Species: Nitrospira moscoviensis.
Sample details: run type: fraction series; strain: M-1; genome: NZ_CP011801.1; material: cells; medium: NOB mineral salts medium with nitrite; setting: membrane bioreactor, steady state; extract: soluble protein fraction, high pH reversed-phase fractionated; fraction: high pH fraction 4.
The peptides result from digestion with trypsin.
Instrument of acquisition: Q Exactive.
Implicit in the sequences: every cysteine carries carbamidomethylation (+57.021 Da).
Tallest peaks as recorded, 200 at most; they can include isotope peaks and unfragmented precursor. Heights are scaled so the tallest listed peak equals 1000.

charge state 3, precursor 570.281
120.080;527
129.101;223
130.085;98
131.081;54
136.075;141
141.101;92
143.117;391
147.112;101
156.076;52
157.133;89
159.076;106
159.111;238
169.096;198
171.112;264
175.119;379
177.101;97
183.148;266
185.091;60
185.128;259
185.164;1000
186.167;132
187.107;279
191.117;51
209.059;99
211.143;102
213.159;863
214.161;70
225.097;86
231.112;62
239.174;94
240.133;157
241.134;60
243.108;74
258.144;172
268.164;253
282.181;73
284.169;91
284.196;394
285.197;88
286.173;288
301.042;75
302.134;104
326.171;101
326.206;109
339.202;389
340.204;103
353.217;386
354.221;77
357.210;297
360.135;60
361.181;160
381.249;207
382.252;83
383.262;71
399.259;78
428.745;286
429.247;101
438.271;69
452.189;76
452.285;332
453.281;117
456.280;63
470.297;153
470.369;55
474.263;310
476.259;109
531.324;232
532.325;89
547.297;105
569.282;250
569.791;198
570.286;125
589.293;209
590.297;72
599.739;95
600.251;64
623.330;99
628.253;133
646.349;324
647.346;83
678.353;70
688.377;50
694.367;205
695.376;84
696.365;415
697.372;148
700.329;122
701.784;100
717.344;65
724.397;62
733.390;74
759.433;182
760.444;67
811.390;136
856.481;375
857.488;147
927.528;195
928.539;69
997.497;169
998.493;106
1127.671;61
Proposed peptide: APGHLAFPSNQDLADR
Chance of being right: 99%
Other possibilities: n/a
PTMs: none
Calculated monoisotopic mass: 1707.8329 Da
Protein: Uncharacterized protein (NITMOv2_3356, A0A0K2GFL3)
Order not fixed by the main ion series: A1-P2, G3-L5, P8-N10, A14-D15
Explained peaks: immonium F = 120.080; a2 = 141.101; b2 = 169.096; y1 = 175.119; y3 = 361.181; y4 = 474.263; b5 = 476.259; b6 = 547.297; precursor+++ = 570.286; y5 = 589.293; y5 isotope = 590.297; b7 = 694.367; b7 isotope = 695.376; y6-NH3 = 700.329; y6 = 717.344
Likely interfering peptide: VLAPIDGTVVR, charge 2, m/z 570.34; its peaks: b2 = 213.159; b3 = 284.196; b4 = 381.249; y5 = 531.324; y6 = 646.349; y7 = 759.433; y8 = 856.481; y9 = 927.528